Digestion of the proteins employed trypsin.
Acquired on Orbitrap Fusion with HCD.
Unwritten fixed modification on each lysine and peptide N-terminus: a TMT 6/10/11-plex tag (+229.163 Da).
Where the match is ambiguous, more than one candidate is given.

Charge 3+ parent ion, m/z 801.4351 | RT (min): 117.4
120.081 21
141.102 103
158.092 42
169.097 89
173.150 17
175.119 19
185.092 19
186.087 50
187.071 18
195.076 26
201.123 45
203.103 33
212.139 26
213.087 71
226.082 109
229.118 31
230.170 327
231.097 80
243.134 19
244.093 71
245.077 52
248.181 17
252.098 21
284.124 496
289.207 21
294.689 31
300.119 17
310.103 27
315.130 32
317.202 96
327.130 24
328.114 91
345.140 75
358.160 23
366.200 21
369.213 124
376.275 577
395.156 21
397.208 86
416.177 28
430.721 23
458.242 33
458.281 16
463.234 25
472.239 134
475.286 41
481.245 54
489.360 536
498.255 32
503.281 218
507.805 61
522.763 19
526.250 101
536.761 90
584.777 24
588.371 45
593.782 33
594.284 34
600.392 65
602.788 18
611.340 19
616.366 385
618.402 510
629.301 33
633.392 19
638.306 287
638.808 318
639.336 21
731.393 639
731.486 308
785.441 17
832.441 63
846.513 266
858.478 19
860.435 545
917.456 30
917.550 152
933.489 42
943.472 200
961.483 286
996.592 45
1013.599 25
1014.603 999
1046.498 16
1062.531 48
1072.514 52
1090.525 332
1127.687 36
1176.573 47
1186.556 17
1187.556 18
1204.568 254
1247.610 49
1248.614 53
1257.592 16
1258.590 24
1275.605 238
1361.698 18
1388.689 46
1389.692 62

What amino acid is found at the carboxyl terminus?
Lysine [K].

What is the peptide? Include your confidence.
SWLDETENALPADIELK (confidence 0.99)

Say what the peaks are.
141.102  internal PA-CO
158.092  internal NA-CO
169.097  internal PA
186.087  internal NA
187.071  internal AD
201.123  internal LD-CO
203.103  internal ET-CO
213.087  internal ET-H2O
226.082  internal EN-H2O
229.118  internal LD
230.170  cleaved tag
231.097  internal ET
243.134  internal IE
244.093  internal EN
245.077  internal DE
284.124  internal PAD
289.207  a1+
315.130  internal ENA
317.202  b1+
327.130  internal TEN-H2O
345.140  internal TEN
358.160  internal LDE
376.275  y1+
397.208  internal LPAD
416.177  internal TENA
475.286  a2+
489.360  y2+
503.281  b2+
507.805  y7++
526.250  internal PADIE
588.371  a3+
600.392  y3-H2O+
616.366  b3+
618.402  y3+
639.336  internal PADIEL
731.393  b4+
731.486  y4+
832.441  a5+
846.513  y5+
860.435  b5+
917.550  y6+
933.489  a6+
943.472  b6-H2O+
961.483  b6+
996.592  y7-H2O+
1014.603  y7+
1062.531  a7+
1072.514  b7-H2O+
1090.525  b7+
1127.687  y8+
1176.573  a8+
1186.556  b8-H2O+
1187.556  b8-H2O+ isotope
1204.568  b8+
1247.610  a9+
1248.614  a9+ isotope
1257.592  b9-H2O+
1258.590  b9-NH3+
1275.605  b9+
1388.689  b10+
1389.692  b10+ isotope

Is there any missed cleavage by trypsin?
Count: 0.

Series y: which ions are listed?
y1, y2, y3, y4, y5, y6, y7 and y8.